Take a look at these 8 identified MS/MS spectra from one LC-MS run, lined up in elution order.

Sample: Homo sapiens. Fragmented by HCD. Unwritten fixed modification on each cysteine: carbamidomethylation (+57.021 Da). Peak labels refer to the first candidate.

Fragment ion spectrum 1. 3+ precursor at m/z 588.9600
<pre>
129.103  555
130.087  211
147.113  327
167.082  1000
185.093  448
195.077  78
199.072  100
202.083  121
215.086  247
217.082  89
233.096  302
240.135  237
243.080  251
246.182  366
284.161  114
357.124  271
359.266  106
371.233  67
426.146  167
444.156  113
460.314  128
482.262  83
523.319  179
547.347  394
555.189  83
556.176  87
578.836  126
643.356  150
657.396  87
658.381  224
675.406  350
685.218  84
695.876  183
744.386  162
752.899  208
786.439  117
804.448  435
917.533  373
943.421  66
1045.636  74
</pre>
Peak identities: 147.113 (y1 +K); 246.182 (y2 +V); 359.266 (y3 +I); 460.314 (y4 +T); 547.347 (y5 +S); 675.406 (y6 +Q); 804.448 (y7 +E); 917.533 (y8 +L); 1045.636 (y9 +K); 523.319 (y9^2); 695.876 (y12^2 +SEE); 752.899 (y13^2 +N); 129.103 (y1-H2O); 130.087 (y1-NH3); 657.396 (y6-H2O); 658.381 (y6-NH3); 786.439 (y7-H2O); 578.836 (y10-H2O^2); 643.356 (y11-H2O^2); 744.386 (y13-NH3^2); 243.080 (b2-H2O); 357.124 (b3-H2O); 444.156 (b4-H2O); 943.421 (b8-H2O); 233.096 (a2); 199.072 (int(SE-H2O)); 202.083 (int(NS)); 217.082 (int(SE)); 371.233 (int(EKL))
Rank 1: EMNSEEKLEQSTIVK, very high
Neutral mass: 1763.858 Da
Stretches of unproven order: E1-M2, S4-E6

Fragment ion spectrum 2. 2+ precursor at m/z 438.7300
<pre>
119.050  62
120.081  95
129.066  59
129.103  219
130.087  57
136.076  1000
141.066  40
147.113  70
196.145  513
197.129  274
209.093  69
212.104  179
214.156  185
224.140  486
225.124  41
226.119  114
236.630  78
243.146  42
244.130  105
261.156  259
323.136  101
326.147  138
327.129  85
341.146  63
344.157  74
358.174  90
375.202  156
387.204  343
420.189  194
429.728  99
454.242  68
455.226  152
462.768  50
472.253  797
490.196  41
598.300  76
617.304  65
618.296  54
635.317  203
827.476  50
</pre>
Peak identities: 147.113 (y1 +K); 261.156 (y2 +N); 375.202 (y3 +N); 472.253 (y4 +P); 236.630 (y4^2); 635.317 (y5 +Y); 129.103 (y1-H2O); 130.087 (y1-NH3); 243.146 (y2-H2O); 244.130 (y2-NH3); 358.174 (y3-NH3); 454.242 (y4-H2O); 455.226 (y4-NH3); 618.296 (y5-NH3); 224.140 (b2-H2O); 225.124 (b2-NH3); 387.204 (b3-H2O); 598.300 (b5-H2O); 214.156 (a2); 429.728 (prec-H2O^2); 212.104 (int(PN)); 326.147 (int(PNN)); 136.076 (immonium Y)
Rank 1: QLYPNNK, high
Neutral mass: 875.445 Da
Stretches of unproven order: Q1-L2

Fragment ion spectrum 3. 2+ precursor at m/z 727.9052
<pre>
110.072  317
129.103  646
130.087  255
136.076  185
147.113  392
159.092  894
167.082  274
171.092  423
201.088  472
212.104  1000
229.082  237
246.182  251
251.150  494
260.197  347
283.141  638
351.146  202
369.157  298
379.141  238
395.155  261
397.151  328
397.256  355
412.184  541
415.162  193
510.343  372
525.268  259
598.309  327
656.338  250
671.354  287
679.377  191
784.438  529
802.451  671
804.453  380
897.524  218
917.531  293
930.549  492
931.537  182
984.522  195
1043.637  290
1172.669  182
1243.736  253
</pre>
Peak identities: 147.113 (y1 +K); 260.197 (y2 +L); 397.256 (y3 +H); 510.343 (y4 +L); 802.451 (y6 +YE); 930.549 (y7 +K); 1043.637 (y8 +L); 1172.669 (y9 +E); 679.377 (y11^2 +NA); 212.104 (b2 +PN); 283.141 (b3 +A); 412.184 (b4 +E); 525.268 (b5 +L); 598.309 (b10^2); 129.103 (y1-H2O); 130.087 (y1-NH3); 784.438 (y6-H2O); 395.155 (b4-NH3); 201.088 (int(AE)); 251.150 (int(LH)); 110.072 (immonium H); 136.076 (immonium Y)
Rank 1: PNAELKYELHLK, very high
Neutral mass: 1453.796 Da
Stretches of unproven order: Y7-E8

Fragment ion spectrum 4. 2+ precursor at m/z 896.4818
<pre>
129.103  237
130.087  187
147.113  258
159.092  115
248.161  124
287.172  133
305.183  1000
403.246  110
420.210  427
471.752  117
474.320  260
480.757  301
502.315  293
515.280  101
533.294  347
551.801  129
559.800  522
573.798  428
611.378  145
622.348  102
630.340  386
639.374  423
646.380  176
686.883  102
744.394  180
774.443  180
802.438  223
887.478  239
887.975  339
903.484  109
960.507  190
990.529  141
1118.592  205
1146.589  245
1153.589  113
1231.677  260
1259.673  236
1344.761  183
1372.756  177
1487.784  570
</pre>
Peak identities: 147.113 (y1 +K); 248.161 (y2 +T); 305.183 (y3 +G); 420.210 (y4 +D); 533.294 (y5 +L); 646.380 (y6 +L); 990.529 (y9 +TGW); 1153.589 (y10 +Y); 403.246 (b3 +RVF); 502.315 (b4 +V); 639.374 (b5 +H); 802.438 (b6 +Y); 903.484 (b7 +T); 960.507 (b8 +G); 480.757 (b8^2); 1146.589 (b9 +W); 573.798 (b9^2); 1259.673 (b10 +L); 630.340 (b10^2); 1372.756 (b11 +L); 686.883 (b11^2); 1487.784 (b12 +D); 744.394 (b12^2); 129.103 (y1-H2O); 130.087 (y1-NH3); 287.172 (y3-H2O); 515.280 (y5-H2O); 622.348 (b5-NH3); 471.752 (b8-H2O^2); 474.320 (a4); 611.378 (a5); 774.443 (a6); 1118.592 (a9); 1231.677 (a10); 1344.761 (a11); 887.478 (prec-H2O^2); 887.975 (prec-NH3^2); 159.092 (immonium W)
Rank 1: RVFVHYTGWLLDGTK, very high
Neutral mass: 1790.949 Da
Stretches of unproven order: R1-F3

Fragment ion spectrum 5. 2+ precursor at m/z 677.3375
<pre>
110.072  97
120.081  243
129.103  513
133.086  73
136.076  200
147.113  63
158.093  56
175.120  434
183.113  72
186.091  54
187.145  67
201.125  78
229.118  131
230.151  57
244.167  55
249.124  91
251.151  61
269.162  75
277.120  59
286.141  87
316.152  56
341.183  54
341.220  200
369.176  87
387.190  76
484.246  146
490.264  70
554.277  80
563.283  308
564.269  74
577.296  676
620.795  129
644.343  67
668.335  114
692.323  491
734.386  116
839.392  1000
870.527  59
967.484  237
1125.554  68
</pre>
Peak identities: 175.120 (y1 +R); 490.264 (y4 +SLD); 577.296 (y5 +S); 692.323 (y6 +D); 839.392 (y7 +F); 967.484 (y8 +K); 484.246 (y8^2); 1125.554 (y10 +GT); 563.283 (y10^2); 620.795 (y11^2 +D); 229.118 (b2 +LD); 286.141 (b3 +G); 387.190 (b4 +T); 158.093 (y1-NH3); 554.277 (y10-H2O^2); 369.176 (b4-H2O); 644.343 (b6-H2O); 201.125 (a2); 668.335 (prec-H2O^2); 230.151 (int(TK)); 316.152 (int(SLD)); 120.081 (immonium F)
Rank 1: LDGTKFDSSLDR, very high
Neutral mass: 1352.660 Da
Stretches of unproven order: S9-D11

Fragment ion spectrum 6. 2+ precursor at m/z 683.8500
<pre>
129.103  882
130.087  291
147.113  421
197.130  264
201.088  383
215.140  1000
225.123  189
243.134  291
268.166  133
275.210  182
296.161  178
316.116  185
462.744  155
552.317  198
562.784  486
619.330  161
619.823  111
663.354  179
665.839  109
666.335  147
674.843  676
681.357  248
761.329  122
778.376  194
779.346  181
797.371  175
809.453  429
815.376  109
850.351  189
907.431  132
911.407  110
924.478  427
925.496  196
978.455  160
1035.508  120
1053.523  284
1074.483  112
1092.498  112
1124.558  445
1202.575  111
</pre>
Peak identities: 147.113 (y1 +K); 275.210 (y2 +K); 552.317 (y4 +NY); 681.357 (y5 +E); 809.453 (y6 +K); 924.478 (y7 +D); 462.744 (y7^2); 1053.523 (y8 +E); 1124.558 (y9 +A); 562.784 (y9^2); 619.330 (y10^2 +L); 243.134 (b2 +EL); 815.376 (b7); 1092.498 (b9 +NY); 129.103 (y1-H2O); 130.087 (y1-NH3); 663.354 (y5-H2O); 1035.508 (y8-H2O); 225.123 (b2-H2O); 296.161 (b3-H2O); 797.371 (b7-H2O); 911.407 (b8-H2O); 1074.483 (b9-H2O); 1202.575 (b10-H2O); 215.140 (a2); 674.843 (prec-H2O^2); 201.088 (int(AE)); 316.116 (int(AED))
Rank 1: ELAEDKENYKK, very high
Neutral mass: 1365.685 Da
Stretches of unproven order: N8-Y9

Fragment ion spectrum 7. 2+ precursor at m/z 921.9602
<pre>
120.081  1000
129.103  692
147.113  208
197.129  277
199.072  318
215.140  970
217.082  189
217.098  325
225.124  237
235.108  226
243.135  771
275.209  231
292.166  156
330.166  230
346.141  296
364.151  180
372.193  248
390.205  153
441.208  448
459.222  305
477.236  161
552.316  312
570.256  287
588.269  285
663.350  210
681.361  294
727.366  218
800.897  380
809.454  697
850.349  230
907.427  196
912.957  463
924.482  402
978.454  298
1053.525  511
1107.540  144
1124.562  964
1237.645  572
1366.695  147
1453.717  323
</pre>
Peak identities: 147.113 (y1 +K); 275.209 (y2 +K); 552.316 (y4 +NY); 681.361 (y5 +E); 809.454 (y6 +K); 924.482 (y7 +D); 1053.525 (y8 +E); 1124.562 (y9 +A); 1237.645 (y10 +L); 1366.695 (y11 +E); 1453.717 (y12 +S); 727.366 (y12^2); 800.897 (y13^2 +F); 243.135 (b2 +EL); 390.205 (b3 +F); 477.236 (b4 +S); 129.103 (y1-H2O); 663.350 (y5-H2O); 1107.540 (y9-NH3); 225.124 (b2-H2O); 372.193 (b3-H2O); 459.222 (b4-H2O); 588.269 (b5-H2O); 215.140 (a2); 912.957 (prec-H2O^2); 199.072 (int(SE-H2O)); 217.082 (int(SE)); 217.098 (int(FS-H2O)); 235.108 (int(FS)); 292.166 (int(YK)); 330.166 (int(SEL)); 346.141 (int(FSE-H2O)); 364.151 (int(FSE)); 120.081 (immonium F)
Rank 1: ELFSELAEDKENYKK, very high
Neutral mass: 1841.906 Da
Stretches of unproven order: E1-L2, N12-Y13

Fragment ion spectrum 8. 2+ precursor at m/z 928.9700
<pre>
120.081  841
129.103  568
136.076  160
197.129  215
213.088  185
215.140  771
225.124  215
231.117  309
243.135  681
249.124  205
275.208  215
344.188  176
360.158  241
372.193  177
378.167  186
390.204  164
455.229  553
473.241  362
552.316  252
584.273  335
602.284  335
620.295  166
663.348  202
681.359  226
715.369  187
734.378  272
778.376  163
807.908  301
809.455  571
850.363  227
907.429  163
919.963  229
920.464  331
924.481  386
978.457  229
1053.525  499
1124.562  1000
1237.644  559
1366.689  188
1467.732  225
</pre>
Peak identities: 275.208 (y2 +KK); 552.316 (y4 +NY); 681.359 (y5 +E); 809.455 (y6 +K); 924.481 (y7 +D); 1053.525 (y8 +E); 1124.562 (y9 +A); 1237.644 (y10 +L); 1366.689 (y11 +E); 1467.732 (y12 +T); 734.378 (y12^2); 807.908 (y13^2 +F); 243.135 (b2 +EL); 390.204 (b3 +F); 620.295 (b5 +TE); 129.103 (y1-H2O); 663.348 (y5-H2O); 225.124 (b2-H2O); 372.193 (b3-H2O); 473.241 (b4-H2O); 602.284 (b5-H2O); 715.369 (b6-H2O); 215.140 (a2); 919.963 (prec-H2O^2); 920.464 (prec-NH3^2); 249.124 (int(FT)); 360.158 (int(FTE-H2O)); 378.167 (int(FTE)); 120.081 (immonium F); 136.076 (immonium Y)
Rank 1: ELFTELAEDKENYKK, very high
Neutral mass: 1855.925 Da
Stretches of unproven order: E1-L2, N12-Y13